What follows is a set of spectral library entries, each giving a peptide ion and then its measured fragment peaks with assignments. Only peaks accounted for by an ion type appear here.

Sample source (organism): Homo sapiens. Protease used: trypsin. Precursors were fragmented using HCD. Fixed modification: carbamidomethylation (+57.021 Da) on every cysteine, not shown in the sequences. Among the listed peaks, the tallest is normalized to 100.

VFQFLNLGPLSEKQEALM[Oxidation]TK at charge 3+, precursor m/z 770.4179
120.081 89 imm. F
129.103 14 y1-H2O
147.113 14 y1
219.150 100 a2
228.135 31 int(LN)
247.145 41 b2
248.162 12 y2
276.135 58 int(FQ)
375.203 59 b3
692.382 24 y13-CH4SO²⁺
695.869 28 y12²⁺
724.373 60 y13²⁺
724.873 62 y13²⁺ iso1
780.920 30 y14²⁺
837.943 50 y15²⁺
838.438 76 y15²⁺ iso1
862.494 14 b7
894.487 50 y16²⁺
894.983 90 y16²⁺ iso1
958.010 11 b17²⁺
968.017 70 y17²⁺
1023.537 12 y18-NH3²⁺
1447.770 29 y13
Confidence: 0.90

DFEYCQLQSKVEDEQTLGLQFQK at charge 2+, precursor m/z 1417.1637
129.102 31 y1-H2O
147.113 16 y1
235.108 16 a2
257.160 13 y2-H2O
258.144 29 y2-NH3
263.103 19 b2
275.170 27 y2
276.134 19 int(QF)
289.096 23 int(CQ)
392.145 47 b3
422.239 87 y3
533.273 23 y4-NH3
550.298 48 y4
555.209 19 b4
663.385 19 y5
720.403 100 y6
833.486 40 y7
843.297 25 b6
934.528 30 y8
956.381 37 b7
1062.595 14 y9
1084.439 16 b8
1140.069 19 y19²⁺
1191.640 36 y10
1306.662 22 y11
1398.635 22 b11
1408.164 33 precursor-H2O²⁺
1435.707 29 y12
1527.676 15 b12
1534.773 34 y13
1642.704 21 b13
1749.896 24 y15
Confidence: 0.90